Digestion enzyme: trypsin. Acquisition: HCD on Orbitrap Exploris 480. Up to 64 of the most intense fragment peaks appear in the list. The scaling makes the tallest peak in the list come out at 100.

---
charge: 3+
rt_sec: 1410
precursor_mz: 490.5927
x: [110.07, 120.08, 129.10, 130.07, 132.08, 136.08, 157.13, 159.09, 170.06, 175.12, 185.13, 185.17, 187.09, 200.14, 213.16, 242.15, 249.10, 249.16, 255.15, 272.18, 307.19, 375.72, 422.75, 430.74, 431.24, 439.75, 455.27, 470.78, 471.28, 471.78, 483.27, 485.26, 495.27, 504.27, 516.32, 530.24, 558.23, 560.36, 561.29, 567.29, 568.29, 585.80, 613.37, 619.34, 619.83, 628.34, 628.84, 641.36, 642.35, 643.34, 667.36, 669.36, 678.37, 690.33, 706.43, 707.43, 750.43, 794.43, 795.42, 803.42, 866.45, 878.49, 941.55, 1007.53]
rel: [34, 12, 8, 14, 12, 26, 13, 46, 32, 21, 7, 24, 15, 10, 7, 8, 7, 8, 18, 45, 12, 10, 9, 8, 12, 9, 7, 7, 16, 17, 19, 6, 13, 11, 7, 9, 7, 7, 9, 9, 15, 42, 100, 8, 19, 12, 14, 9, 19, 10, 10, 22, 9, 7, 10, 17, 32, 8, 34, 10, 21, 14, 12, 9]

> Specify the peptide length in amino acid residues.
A total of 11 residues.

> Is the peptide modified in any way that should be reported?
Nope.

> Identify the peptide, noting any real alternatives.
WIYEQHPELVR
ID confidence: 0.99

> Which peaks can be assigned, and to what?
175.12	y1
516.32	y4
613.37	y5
307.19	y5 2+
750.43	y6
375.72	y6 2+
878.49	y7
439.75	y7 2+
1007.53	y8
504.27	y8 2+
585.80	y9 2+
642.35	y10 2+
430.74	y7-H2O 2+
431.24	y7-NH3 2+
495.27	y8-H2O 2+
272.18	a2
185.17	int LV-CO
213.16	int LV
558.23	int YEQH
110.07	imm H
136.08	imm Y
159.09	imm W

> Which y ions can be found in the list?
y1, y4, y5, y6, y7, y8, y9 and y10.

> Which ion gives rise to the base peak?
mz=613.37; ion=y5; description=the last 5 residues (PELVR), charge 1+

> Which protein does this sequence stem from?
Uncharacterized protein (C3Y92_17685, A0A4P6HQB5, Solidesulfovibrio carbinolicus), residues 56 to 66.